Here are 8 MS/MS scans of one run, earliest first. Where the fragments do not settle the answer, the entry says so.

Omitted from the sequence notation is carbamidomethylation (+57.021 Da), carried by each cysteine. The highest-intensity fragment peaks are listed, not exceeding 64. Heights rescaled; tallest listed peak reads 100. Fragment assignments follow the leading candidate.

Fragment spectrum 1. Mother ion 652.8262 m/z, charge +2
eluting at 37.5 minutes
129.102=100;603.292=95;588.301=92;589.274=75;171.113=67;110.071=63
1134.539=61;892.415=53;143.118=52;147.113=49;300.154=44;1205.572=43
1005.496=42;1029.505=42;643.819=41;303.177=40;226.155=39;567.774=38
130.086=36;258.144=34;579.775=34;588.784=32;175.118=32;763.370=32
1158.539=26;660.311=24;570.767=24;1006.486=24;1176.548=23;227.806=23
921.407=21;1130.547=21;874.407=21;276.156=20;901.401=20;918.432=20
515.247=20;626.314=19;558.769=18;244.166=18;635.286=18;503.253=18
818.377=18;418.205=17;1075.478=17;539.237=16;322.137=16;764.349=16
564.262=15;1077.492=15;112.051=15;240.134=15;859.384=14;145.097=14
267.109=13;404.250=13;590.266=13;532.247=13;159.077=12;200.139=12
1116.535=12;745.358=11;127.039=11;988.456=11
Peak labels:
- y1+ +K, 147.113
- y2+ +E, 276.156
- y3+ +K, 404.250
- y5+ +AE(na), 626.314
- y6+ +H, 763.370
- y7+ +E, 892.415
- y8+ +I, 1005.496
- y8++, 503.253
- y9+ +E, 1134.539
- y9++, 567.774
- y10+ +A, 1205.572
- y10++, 603.292
- b2+ +VA, 171.113
- b3+ +E, 300.154
- b8+, 901.401
- b9+ +K, 1029.505
- b9++, 515.247
- b10+ +E, 1158.539
- b10++, 579.775
- y1-H2O+, 129.102
- y1-NH3+, 130.086
- y2-H2O+, 258.144
- y6-H2O+, 745.358
- y7-H2O+, 874.407
- y9-H2O+, 1116.535
- y9-H2O++, 558.769
- b10-H2O++, 570.767
- a2+, 143.118
- a10+, 1130.547
- parent-H2O++, 643.819
- EH internal, 267.109
- imm(H), 110.071
Potential peptides:
1) VAEIEHAEKEK and a sodium ion in place of a proton (+21.982 Da), position not fixed by the fragments 90%

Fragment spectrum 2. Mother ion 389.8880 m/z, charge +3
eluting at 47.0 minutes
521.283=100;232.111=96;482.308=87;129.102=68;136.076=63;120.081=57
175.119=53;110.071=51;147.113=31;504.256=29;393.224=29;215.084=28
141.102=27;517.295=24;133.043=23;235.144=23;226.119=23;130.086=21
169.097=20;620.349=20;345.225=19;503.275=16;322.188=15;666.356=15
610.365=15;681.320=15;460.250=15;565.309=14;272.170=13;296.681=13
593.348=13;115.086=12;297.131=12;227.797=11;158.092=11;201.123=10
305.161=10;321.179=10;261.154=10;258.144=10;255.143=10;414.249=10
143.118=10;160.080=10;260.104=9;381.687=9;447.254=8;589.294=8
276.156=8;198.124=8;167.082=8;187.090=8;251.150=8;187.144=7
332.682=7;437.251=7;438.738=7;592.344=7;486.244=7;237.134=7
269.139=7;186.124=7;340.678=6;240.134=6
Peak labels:
- y1+ +R, 175.119
- y3+ +GL, 345.225
- y4+ +N(deam), 460.250
- y5+ +E, 589.294
- y1-NH3+, 158.092
- imm(H), 110.071
Potential peptides:
1) KVHLTEN(deam)GLR 70%

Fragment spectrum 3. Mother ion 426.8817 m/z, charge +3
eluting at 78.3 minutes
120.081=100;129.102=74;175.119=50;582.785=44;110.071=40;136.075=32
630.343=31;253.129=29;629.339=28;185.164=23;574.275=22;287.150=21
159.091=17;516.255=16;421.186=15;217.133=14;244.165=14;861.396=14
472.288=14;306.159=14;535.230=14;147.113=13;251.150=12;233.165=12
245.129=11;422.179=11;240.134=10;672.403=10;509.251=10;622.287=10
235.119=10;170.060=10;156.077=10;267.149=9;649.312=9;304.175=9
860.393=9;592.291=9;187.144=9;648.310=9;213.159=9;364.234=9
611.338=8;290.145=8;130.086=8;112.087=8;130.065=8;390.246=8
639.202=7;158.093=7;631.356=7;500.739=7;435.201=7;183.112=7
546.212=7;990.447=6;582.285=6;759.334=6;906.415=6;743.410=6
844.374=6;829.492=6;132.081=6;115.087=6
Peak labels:
- y1+ +K, 147.113
- y5+, 622.287
- y6+ +H, 759.334
- y7+ +F, 906.415
- b8++, 509.251
- y1-H2O+, 129.102
- y1-NH3+, 130.086
- b8-NH3++, 500.739
- imm(H), 110.071
- imm(F), 120.081
Potential peptides:
1) KPFFHSLCDK 80%

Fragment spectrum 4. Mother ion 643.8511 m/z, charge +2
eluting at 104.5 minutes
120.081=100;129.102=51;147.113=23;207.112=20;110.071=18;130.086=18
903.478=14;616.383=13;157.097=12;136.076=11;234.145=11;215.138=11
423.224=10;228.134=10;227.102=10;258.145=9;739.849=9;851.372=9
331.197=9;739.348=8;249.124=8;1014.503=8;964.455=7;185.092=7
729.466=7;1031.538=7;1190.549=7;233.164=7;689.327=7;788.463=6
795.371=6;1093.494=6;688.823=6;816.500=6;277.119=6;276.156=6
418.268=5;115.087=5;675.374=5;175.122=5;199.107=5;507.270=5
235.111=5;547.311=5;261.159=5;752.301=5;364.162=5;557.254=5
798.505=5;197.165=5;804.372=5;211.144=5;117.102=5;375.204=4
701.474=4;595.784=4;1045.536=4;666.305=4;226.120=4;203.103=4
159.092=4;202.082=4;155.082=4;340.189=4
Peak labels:
- y1+ +K, 147.113
- y2+ +S, 234.145
- y4+ +AI, 418.268
- y5+ +Q(deam), 547.311
- y6+ +Q, 675.374
- y7+ +L, 788.463
- y8+ +D, 903.478
- y9+ +Q, 1031.538
- b2+ +GV, 157.097
- y1-NH3+, 130.086
- y9-NH3+, 1014.503
- y9-H2O++, 507.270
- a2+, 129.102
Potential peptides:
1) GVVQDLQQ(deam)AISK 90%
2) GVVQDLQ(deam)QAISK 5%
The peaks do not settle the modification site.
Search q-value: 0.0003

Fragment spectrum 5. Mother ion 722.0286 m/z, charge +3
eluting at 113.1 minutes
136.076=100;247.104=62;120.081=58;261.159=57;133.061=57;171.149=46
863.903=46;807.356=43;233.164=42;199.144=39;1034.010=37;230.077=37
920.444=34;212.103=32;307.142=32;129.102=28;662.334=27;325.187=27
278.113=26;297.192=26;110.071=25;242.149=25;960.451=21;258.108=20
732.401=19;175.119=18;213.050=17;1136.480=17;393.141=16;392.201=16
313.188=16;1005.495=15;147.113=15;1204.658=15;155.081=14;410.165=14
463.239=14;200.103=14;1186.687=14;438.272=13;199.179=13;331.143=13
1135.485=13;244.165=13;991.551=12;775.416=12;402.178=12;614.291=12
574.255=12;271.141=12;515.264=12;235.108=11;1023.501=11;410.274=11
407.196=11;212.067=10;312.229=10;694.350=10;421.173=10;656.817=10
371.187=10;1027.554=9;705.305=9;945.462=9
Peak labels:
- y1+ +R, 175.119
- y7+, 732.401
- y15++, 807.356
- y16++ +L, 863.903
- y17++ +L, 920.444
- y19++ +GL, 1005.495
- y20++ +G, 1034.010
- b2+ +PG, 155.081
- b3+ +G, 212.103
- b4+ +L, 325.187
- b5+ +L, 438.272
- b10+, 945.462
- a4+, 297.192
- a5+, 410.274
- imm(F), 120.081
Potential peptides:
1) PGGLLLGDEAPNFEANTTIGR plus a sodium ion in place of a proton (+21.982 Da), site not determined 40%

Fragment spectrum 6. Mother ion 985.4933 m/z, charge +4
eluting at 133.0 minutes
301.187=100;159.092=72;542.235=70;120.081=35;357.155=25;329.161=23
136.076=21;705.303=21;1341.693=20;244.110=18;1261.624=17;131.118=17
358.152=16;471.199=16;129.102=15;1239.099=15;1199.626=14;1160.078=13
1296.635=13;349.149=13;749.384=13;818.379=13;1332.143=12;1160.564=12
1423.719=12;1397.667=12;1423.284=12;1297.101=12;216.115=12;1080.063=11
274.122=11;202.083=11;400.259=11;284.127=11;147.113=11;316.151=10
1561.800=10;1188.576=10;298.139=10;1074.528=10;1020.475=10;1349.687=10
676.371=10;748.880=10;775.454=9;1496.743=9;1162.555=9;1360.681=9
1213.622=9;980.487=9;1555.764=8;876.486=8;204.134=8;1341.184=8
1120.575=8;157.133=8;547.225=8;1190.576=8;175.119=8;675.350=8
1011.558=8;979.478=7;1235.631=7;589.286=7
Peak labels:
- b7+, 676.371
- b8+ +V, 775.454
- b9+ +T, 876.486
- b12+ +MLD, 1235.631
- b13+ +N, 1349.687
- b13++, 675.350
- b14+ +F, 1496.743
- b14++, 748.880
- y3-H2O+, 349.149
- imm(F), 120.081
- b14++ iso1, 749.384
Potential peptides:
1) AALPSHVVTMLDNFPTNLHPMSQLSAAITALNSESNF 60%

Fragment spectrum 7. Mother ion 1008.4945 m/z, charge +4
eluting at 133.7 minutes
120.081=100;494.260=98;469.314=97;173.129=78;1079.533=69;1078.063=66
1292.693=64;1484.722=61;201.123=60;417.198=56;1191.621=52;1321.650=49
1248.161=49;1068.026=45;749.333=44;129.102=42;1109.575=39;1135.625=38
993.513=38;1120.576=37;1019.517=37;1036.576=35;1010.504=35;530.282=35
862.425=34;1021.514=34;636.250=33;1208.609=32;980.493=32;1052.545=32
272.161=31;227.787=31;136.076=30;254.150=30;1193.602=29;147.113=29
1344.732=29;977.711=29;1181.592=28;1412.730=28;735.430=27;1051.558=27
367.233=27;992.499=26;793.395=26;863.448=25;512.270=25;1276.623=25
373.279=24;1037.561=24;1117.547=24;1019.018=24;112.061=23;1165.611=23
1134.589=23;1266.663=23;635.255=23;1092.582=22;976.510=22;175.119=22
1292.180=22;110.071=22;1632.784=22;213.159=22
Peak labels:
- y1+ +K, 147.113
- y4+ +PPK, 469.314
- y9+, 980.493
- y11+ +LD, 1208.609
- y20++, 1068.026
- y21++ +V, 1117.547
- y22++ +Q, 1181.592
- b2+ +LV, 213.159
- b6+, 793.395
- b8+ +LD, 1021.514
- b9+ +V, 1120.576
- y1-H2O+, 129.102
- b11-H2O+, 1276.623
- b18-H2O++, 1019.018
- b18-NH3++, 1019.517
- a8+, 993.513
- a9+, 1092.582
- imm(H), 110.071
- imm(F), 120.081
Potential peptides:
1) LVEWHQLDVSSFLDQVTGFLGEHGQLDGLSSS(ph)PPKK 55%
2) LVEWHQLDVSSFLDQVTGFLGEHGQLDGLS(ph)SSPPKK 15%
3) LVEWHQLDVSSFLDQVTGFLGEHGQLDGLSS(ph)SPPKK 15%
The peaks do not settle the modification site.

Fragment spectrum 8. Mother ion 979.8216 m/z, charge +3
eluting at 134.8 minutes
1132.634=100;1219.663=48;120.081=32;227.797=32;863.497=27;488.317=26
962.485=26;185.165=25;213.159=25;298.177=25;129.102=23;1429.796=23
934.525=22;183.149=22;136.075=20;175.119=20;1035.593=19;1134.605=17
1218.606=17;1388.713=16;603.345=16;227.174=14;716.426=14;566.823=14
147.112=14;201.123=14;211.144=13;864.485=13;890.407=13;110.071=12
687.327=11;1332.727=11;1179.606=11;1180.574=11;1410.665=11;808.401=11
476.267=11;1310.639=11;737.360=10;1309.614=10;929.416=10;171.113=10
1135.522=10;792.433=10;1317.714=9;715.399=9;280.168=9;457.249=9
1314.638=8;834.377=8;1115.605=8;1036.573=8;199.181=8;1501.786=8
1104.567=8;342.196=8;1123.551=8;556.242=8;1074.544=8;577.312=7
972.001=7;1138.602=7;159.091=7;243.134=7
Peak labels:
- y1+ +R, 175.119
- y4+ +SIL, 488.317
- y5+ +D, 603.345
- y6+ +I, 716.426
- y7+ +F, 863.497
- y8+ +A, 934.525
- y9+ +T, 1035.593
- y10+ +P, 1132.634
- y10++, 566.823
- y11+ +S, 1219.663
- y13+ +PL, 1429.796
- y13++, 715.399
- y22++, 1179.606
- b2+ +VL, 213.159
- b8+, 890.407
- y10-NH3+, 1115.605
- b8-H3PO4+, 792.433
- b13-H3PO4+, 1309.614
- b14-H3PO4+, 1410.665
- a2+, 185.165
- PL-CO internal, 183.149
- IL-CO internal, 199.181
- LS internal, 201.123
- PL internal, 211.144
- IL internal, 227.174
- LE internal, 243.134
- PLS internal, 298.177
- imm(F), 120.081
Potential peptides:
1) VLEAS(ph)PGRPSSMDTPLSPTAFIDSILR 95%
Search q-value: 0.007

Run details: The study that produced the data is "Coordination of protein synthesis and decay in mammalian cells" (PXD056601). Organism(s): Mus musculus. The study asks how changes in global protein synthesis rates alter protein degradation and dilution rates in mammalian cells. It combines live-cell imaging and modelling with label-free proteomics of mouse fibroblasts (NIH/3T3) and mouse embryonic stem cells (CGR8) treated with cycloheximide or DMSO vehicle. Proteins were digested with trypsin. Instrument: Orbitrap Exploris 480, HCD.